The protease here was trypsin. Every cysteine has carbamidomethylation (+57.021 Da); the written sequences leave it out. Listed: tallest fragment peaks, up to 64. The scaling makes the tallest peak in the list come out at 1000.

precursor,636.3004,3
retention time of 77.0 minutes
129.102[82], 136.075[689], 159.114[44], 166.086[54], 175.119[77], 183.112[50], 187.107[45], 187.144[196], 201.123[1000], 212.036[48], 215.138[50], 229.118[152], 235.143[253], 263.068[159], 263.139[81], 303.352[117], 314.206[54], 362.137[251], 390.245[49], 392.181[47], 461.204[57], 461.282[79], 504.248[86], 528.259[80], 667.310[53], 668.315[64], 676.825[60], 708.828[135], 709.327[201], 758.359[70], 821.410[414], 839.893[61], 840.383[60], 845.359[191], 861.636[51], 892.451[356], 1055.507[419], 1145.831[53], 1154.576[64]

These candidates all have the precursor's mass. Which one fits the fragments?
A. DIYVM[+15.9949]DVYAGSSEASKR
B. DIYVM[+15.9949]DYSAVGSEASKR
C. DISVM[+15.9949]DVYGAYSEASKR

Candidate A: DIYVM[+15.9949]DVYAGSSEASKR.

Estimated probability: 99%
Labelled peaks: y1 = 175.119 | y3 = 390.245 | y4 = 461.282 | y8 = 821.410 | y9 = 892.451 | y10 = 1055.507 | y10(2+) = 528.259 | y11 = 1154.576 | y13(2+) = 708.828 | y14(2+) = 758.359 | y15(2+) = 839.893 | b2 = 229.118 | b3 = 392.181 | y13-64(2+) = 676.825 | a2 = 201.123 | internal-YV-28 = 235.143 | internal-M[+15.9949]D = 263.068 | internal-YV = 263.139 | internal-VM[+15.9949]D = 362.137 | internal-VM[+15.9949]DV = 461.204 | imm(Y) = 136.075 | y13(2+)+i = 709.327